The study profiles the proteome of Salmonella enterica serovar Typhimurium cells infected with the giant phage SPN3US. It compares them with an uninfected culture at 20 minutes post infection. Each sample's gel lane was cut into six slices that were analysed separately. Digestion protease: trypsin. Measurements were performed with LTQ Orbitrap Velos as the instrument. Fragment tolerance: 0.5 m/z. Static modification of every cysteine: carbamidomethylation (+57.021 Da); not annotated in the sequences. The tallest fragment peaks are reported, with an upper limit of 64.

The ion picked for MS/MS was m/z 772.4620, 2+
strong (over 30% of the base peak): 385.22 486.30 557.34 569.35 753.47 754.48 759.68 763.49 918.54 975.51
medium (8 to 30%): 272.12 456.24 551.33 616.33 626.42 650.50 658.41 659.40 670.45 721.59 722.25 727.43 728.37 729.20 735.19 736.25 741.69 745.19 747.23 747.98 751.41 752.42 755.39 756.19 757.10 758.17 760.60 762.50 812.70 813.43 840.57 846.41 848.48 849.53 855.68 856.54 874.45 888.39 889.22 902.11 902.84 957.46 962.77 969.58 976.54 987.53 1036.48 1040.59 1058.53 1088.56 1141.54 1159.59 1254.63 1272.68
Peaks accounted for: y_2 +PR 272.12, y_3 +L 385.22, y_4 +T 486.30, y_5 +A 557.34, y_6 +L 670.45, y_8 +FT 918.54, y_9 +G 975.51, y_10 +L 1088.56, y_12++ +TQ 659.40, b_4 456.24, b_5 +L 569.35, b_6 +G 626.42, b_8 +FT 874.45, b_9 +L 987.53, b_10 +A 1058.53, b_11 +T 1159.59, b_12 +L 1272.68, y_9-H2O 957.46, b_5-H2O 551.33, b_9-H2O 969.58, b_10-H2O 1040.59, b_11-H2O 1141.54, b_12-H2O 1254.63, precursor-H2O++ 763.49, y_9 isotope 976.54
Peptide matches:
1. LLTQLGFTLATLPR (99%)
Modified residues: none; Chemical formula: C72H122N18O19; Precursor error: -2.5 ppm; Intensity explained: 50%; Bonds covered: 9 of 13; Order taken from the database: T3-Q4, F7-T8, P13-R14